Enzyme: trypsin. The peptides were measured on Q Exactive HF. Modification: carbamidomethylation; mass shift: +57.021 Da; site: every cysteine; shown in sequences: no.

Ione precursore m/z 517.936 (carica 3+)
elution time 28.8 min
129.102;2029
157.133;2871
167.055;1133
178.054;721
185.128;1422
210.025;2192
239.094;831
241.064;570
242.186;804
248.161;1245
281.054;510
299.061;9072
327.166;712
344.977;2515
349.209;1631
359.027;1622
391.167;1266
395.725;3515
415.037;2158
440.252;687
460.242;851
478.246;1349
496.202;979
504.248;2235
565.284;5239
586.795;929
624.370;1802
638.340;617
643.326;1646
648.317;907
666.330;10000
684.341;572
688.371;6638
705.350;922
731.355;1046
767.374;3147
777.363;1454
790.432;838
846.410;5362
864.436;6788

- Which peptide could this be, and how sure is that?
  1. ALLKM[+15.9949]DPTTSETTK (confidence 99%)

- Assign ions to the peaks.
  129.102 y1-18; 157.133 a2; 185.128 b2; 242.186 internal-LK; 248.161 y2; 349.209 y3; 391.167 internal-KM[+15.9949]D; 460.242 y4-18; 478.246 y4; 504.248 internal-LKM[+15.9949]D; 565.284 y5; 624.370 b6-64; 648.317 y6-18; 666.330 y6; 684.341 y12(2+); 688.371 b6; 767.374 y7; 864.436 y8

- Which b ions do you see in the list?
  b2 and b6.

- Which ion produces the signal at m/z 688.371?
  The peak at m/z 688.371 is b6: the first 6 residues (ALLKMD), charge 1+.

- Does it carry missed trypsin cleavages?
  Missed cleavage count: 1; located after K4.